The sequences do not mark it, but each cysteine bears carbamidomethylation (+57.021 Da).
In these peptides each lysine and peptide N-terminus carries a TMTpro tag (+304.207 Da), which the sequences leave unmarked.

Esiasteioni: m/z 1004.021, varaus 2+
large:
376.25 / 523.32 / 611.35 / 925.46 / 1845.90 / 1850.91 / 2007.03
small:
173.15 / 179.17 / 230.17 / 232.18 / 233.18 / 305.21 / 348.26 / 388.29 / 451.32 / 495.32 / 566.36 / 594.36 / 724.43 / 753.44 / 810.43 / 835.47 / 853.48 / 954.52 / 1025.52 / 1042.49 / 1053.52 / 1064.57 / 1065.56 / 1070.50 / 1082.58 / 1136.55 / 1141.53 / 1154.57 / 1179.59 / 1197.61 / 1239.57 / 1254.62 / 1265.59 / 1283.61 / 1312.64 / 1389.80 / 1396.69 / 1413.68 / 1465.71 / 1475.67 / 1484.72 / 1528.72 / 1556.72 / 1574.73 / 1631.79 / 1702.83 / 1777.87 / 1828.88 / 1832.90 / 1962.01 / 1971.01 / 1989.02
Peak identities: 305.21 -> whole tag, 348.26 -> a1, 376.25 -> b1, 451.32 -> y1, 495.32 -> a2, 523.32 -> b2, 566.36 -> a3, 594.36 -> b3, 611.35 -> y2, 724.43 -> y3, 810.43 -> b5, 835.47 -> y4-H2O, 853.48 -> y4, 925.46 -> b6, 954.52 -> y5, 1025.52 -> a7, 1053.52 -> b7, 1064.57 -> y6-H2O, 1065.56 -> y6-NH3, 1082.58 -> y6, 1136.55 -> b8-H2O, 1154.57 -> b8, 1179.59 -> y7-H2O, 1197.61 -> y7, 1265.59 -> b9-H2O, 1283.61 -> b9, 1312.64 -> y8, 1396.69 -> b10, 1413.68 -> y9, 1484.72 -> y10, 1528.72 -> a11, 1556.72 -> b11, 1631.79 -> y11, 2007.03 -> precursor
ID: AFATDDQTEICK
Probability: 99%
Mods: only the fixed ones | Elemental formula: C74[13C]14H141N17[15N]4O29S | Bond coverage: 11 of 11 | Source protein: Ribosome maturation protein SBDS (SBDS, A0A9F3QTH8) | Location: 74-85 | Species: Python bivittatus | Precursor neutral mass: 2006.027 Da | Order taken from the database: none

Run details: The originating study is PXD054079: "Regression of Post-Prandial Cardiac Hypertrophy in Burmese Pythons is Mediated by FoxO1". Species of origin: Python bivittatus. Ventricle lysed in SDS buffer, reduced/alkylated, SP3 digestion with Lys-C/trypsin, TMTpro 16-plex labelling, high-pH reversed-phase fractionation into 12 fractions, nano C18 LC on Q Exactive HF-X, HCD MS2 data-dependent top-15. Proteins were digested with trypsin. Tandem mass spectra were obtained on Q Exactive HF-X. The software merged each recognised isotope cluster into one peak at charge 1.